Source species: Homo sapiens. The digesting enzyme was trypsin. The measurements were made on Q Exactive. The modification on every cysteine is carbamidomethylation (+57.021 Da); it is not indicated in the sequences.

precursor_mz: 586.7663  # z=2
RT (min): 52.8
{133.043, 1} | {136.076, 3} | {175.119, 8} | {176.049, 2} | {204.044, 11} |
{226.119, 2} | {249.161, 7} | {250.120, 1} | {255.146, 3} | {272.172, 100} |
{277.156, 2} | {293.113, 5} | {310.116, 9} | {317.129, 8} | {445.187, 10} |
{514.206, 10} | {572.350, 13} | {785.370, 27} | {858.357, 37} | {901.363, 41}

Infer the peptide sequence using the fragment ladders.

Precursor record: m/z 586.7663 | charge 2+ | neutral mass 1171.518 Da.

Beginning at water plus a proton (19.018), read the y ions from the C-terminus:
y1 175.119: +156.101 = R
y2 272.172: +97.053 = P
y? 785.370: +513.198 = an open gap
Beyond the last y ion, up to the whole peptide (MH+): 387.16 = an open gap

b series, read from the N-terminus, beginning at a proton (1.007):
b1 204.044: +203.037 = C(+57.02) with the terminal +43.01
b2 317.129: +113.085 = L/I
b? 445.187: +128.058 = perhaps Q, or A + G (order unknown)
b? 901.363: +456.176 = an open gap
Gap between the last b ion and the whole peptide (MH+, less water): 253.15 = perhaps P + R (order unknown)

Joining the ladders at b 317.129 and y 785.370: 71.03 = A
Joining the ladders at b 445.187 and y 785.370: 57.02 = G

From these steps alone: [+43.0058]-CLAG(456.176 Da)PR. L stands for leucine or isoleucine, which have the same mass.

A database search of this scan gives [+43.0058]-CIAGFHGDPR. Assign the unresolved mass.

The gap of 456.176 is FHGD, calculated 456.176.
Peptide mass: 1171.519 Da (calculated).

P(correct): 90%
Explained peaks:
133.043  imm C(cam)
175.119  y1+
176.049  a1+
204.044  b1+
255.146  y2-NH3+
272.172  y2+
310.116  int(HGD)
317.129  b2+
445.187  b4+
785.370  y7+
901.363  b8+